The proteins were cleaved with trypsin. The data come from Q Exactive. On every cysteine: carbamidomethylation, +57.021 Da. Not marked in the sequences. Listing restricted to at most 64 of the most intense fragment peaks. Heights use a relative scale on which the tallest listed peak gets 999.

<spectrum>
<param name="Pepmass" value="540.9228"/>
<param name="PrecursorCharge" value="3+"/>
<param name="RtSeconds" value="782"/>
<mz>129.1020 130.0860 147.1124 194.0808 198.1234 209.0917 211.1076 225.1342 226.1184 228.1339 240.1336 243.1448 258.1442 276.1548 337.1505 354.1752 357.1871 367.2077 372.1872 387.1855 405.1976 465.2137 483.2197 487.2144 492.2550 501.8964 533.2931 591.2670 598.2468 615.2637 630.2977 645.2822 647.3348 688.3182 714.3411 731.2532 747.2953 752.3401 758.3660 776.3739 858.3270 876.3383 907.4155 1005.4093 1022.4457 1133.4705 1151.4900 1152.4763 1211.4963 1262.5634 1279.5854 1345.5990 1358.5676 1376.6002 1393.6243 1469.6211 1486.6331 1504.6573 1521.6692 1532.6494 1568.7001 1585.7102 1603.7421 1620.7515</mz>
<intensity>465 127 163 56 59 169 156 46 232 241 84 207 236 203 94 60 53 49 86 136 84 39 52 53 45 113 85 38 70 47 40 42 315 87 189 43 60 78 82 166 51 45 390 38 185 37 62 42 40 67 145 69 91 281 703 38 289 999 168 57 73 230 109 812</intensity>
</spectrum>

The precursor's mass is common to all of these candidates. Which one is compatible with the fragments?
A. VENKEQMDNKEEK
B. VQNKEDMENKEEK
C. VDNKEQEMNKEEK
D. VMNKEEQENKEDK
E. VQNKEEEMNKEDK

B fits best.

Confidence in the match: very high
What each peak is:
| m/z | ion |
|---|---|
| 1504.6573 | y12-NH3 |
| 1620.7515 | parent |
| 1393.6243 | y11 |
| 129.1020 | y1-H2O |
| 907.4155 | y7 |
| 647.3348 | y5 |
| 1376.6002 | y11-NH3 |
| 228.1339 | b2 |
| 258.1442 | y2-H2O |
| 243.1448 | internal NK |
| 276.1548 | y2 |
| 714.3411 | b6 |
| 1022.4457 | y8 |
| 1521.6692 | y12 |
| 776.3739 | y6 |
| 147.1124 | y1 |
| 211.1076 | b2-NH3 |
| 1279.5854 | y10 |
| 387.1855 | y3-H2O |
| 130.0860 | y1-NH3 |
| 372.1872 | internal NKE |
| 533.2931 | y4 |
| 405.1976 | y3 |
| 758.3660 | y6-H2O |
| 752.3401 | y12-H2O^2 |
| 1345.5990 | b11 |
| 1262.5634 | y10-NH3 |
| 1151.4900 | y9 |
| 354.1752 | internal NKE-H2O |
| 487.2144 | internal NKED |
| 465.2137 | y11^3 |
| 1005.4093 | y8-NH3 |
| 1133.4705 | y9-H2O |